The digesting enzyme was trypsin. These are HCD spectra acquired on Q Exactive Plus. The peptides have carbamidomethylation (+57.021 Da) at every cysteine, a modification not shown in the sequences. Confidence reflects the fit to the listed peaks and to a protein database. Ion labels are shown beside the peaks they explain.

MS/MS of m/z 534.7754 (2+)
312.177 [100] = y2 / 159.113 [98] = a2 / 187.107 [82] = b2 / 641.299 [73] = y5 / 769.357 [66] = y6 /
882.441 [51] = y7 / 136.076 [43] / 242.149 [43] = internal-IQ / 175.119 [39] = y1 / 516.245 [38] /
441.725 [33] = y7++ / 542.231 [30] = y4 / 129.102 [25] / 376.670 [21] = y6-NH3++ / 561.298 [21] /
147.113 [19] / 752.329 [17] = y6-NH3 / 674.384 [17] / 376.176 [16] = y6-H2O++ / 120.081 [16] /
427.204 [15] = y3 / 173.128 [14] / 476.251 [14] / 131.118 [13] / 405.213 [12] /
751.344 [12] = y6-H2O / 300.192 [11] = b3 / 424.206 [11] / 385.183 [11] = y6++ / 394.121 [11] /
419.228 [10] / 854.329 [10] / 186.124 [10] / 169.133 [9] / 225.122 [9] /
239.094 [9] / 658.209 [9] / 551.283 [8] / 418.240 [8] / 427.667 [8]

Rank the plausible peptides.
SVIQVDDHR - secure

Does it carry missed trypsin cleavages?
No site was missed.

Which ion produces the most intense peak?
Assignment for m/z 312.177: y2, i.e. the last 2 residues (HR), charge 1+.

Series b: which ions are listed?
b2 and b3.